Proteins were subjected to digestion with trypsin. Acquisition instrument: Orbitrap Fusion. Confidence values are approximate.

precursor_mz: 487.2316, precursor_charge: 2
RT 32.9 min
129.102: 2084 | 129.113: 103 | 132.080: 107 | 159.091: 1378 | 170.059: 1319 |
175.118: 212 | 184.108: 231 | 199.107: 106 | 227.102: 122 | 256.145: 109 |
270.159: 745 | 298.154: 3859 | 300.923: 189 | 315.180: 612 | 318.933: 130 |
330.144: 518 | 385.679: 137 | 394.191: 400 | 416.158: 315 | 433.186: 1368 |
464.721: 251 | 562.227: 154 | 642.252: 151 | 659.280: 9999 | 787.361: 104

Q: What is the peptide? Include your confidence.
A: WKPEPC[+58.0055]R
Assignment confidence: 0.99

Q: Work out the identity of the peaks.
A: 659.280 y5 | 298.154 b2-NH3 | 159.091 W immonium | 433.186 y3 | 315.180 b2 | 330.144 y5++ | 394.191 y6++ | 416.158 y3-NH3 | 175.118 y1 | 562.227 y4 | 642.252 y5-NH3 | 385.679 y6-NH3++ | 227.102 int PE | 199.107 int PE-CO | 129.113 R immonium